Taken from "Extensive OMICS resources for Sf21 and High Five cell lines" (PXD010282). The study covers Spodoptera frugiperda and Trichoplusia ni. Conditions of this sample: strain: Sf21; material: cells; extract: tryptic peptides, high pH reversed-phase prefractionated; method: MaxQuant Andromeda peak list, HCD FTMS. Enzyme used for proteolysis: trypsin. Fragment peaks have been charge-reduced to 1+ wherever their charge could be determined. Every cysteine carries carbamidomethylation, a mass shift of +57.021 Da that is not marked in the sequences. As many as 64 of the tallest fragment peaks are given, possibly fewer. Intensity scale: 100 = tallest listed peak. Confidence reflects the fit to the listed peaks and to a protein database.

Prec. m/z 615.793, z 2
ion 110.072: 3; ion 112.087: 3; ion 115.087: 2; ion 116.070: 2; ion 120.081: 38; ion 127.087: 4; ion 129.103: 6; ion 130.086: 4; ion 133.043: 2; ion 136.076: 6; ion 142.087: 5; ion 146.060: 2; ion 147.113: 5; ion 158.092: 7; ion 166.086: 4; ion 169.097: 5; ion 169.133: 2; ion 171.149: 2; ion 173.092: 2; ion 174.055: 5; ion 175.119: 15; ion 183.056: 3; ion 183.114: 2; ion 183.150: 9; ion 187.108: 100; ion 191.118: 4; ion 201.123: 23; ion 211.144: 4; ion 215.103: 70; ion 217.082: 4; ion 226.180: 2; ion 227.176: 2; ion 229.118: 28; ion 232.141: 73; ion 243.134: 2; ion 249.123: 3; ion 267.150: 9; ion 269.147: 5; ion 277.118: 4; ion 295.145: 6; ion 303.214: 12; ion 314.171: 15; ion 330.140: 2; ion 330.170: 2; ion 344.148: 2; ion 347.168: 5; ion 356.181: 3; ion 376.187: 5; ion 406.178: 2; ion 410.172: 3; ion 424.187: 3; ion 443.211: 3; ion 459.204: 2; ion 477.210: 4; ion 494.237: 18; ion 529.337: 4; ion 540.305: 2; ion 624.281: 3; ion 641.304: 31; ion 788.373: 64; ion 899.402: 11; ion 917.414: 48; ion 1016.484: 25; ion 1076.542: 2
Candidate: DVVEFFFDGR (high)
Chemical formula: C58H79N13O17 | Bonds covered: 8 of 9 | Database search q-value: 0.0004 | Neutral mass: 1229.571 Da | Order not fixed by the main ion series: D1-V2
What each peak is: 112.087 imm R-NH3 | 120.081 imm F | 158.092 y1-NH3 | 175.119 y1 | 187.108 a2 | 201.123 int. VE-CO | 215.103 b2 | 229.118 int. VE | 232.141 y2 | 249.123 int. EF-CO | 267.150 int. FF-CO | 277.118 int. EF | 295.145 int. FF | 314.171 b3 | 330.140 y3-NH3 | 347.168 y3 | 376.187 int. VEF | 406.178 int. EFF-H2O | 410.172 int. FFD | 424.187 int. EFF | 443.211 b4 | 477.210 y4-NH3 | 494.237 y4 | 624.281 y5-NH3 | 641.304 y5 | 788.373 y6 | 899.402 y7-H2O | 917.414 y7 | 1016.484 y8